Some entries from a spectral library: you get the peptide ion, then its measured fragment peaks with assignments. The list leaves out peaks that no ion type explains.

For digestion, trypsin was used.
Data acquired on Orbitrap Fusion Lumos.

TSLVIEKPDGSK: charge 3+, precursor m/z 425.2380
```
129.102, 35 (y1-H2O);
147.113, 10 (y1);
161.092, 28 (a2);
171.077, 6 (b2-H2O);
173.129, 24 (internal SL-CO);
185.165, 44 (internal LV-CO);
189.087, 16 (b2);
201.124, 18 (internal SL);
213.087, 5 (internal PD);
213.160, 17 (internal LV);
284.161, 14 (b3-H2O);
291.167, 22 (y3);
300.193, 6 (internal SLV);
357.142, 8 (internal PDGS);
406.195, 8 (y4);
485.237, 17 (y5-H2O);
503.247, 100 (y5);
613.331, 7 (y6-H2O);
631.341, 40 (y6);
742.372, 24 (y7-H2O);
760.384, 60 (y7);
873.464, 74 (y8);
972.539, 25 (y9)
```
Match probability: 99%

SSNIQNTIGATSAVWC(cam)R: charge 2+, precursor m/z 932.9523
```
175.119, 7 (y1);
202.083, 2 (internal SN);
271.103, 3 (b3-H2O);
289.114, 15 (b3);
318.123, 6 (y2-NH3);
326.146, 4 (internal QNT-H2O);
335.149, 6 (y2);
344.157, 2 (internal QNT);
374.204, 9 (a4);
402.199, 9 (b4);
504.203, 9 (y3-NH3);
513.233, 2 (b5-NH3);
521.229, 18 (y3);
603.270, 3 (y4-NH3);
620.297, 7 (y4);
691.333, 7 (y5);
778.365, 13 (y6);
879.411, 18 (y7);
950.450, 13 (y8);
989.468, 2 (y9-H2O);
990.454, 4 (y9-NH3);
1007.472, 100 (y9);
1120.558, 40 (y10);
1203.589, 4 (y11-H2O);
1221.605, 27 (y11);
1317.643, 3 (y12-H2O);
1318.628, 13 (y12-NH3);
1335.649, 46 (y12);
1445.697, 3 (y13-H2O);
1446.689, 16 (y13-NH3);
1463.708, 29 (y13)
```
Match probability: 99%

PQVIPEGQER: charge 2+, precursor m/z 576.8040
```
175.119, 6 (y1);
198.124, 6 (a2);
200.140, 2 (internal QV-CO);
226.119, 40 (b2);
228.134, 3 (internal QV);
297.193, 1 (a3);
325.187, 35 (b3);
410.277, 3 (a4);
412.184, 1 (internal PEGQ);
438.271, 4 (b4);
489.242, 11 (y4);
618.286, 3 (y5);
697.328, 2 (y6-H2O);
698.311, 8 (y6-NH3);
715.337, 100 (y6);
828.421, 34 (y7);
927.487, 45 (y8);
1037.530, 4 (y9-H2O);
1038.515, 7 (y9-NH3);
1055.551, 8 (y9)
```
Match probability: 99%

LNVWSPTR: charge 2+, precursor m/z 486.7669
```
159.092, 7 (Imm-W);
175.119, 17 (y1);
200.140, 7 (a2);
211.108, 10 (b2-NH3);
228.135, 54 (b2);
327.204, 5 (b3);
356.193, 13 (y3-NH3);
373.220, 14 (y3);
400.198, 7 (internal NVW);
443.226, 6 (y4-NH3);
460.253, 58 (y4);
628.319, 5 (y5-H2O);
629.311, 4 (y5-NH3);
646.332, 100 (y5);
745.400, 60 (y6);
859.443, 27 (y7)
```
Match probability: 99%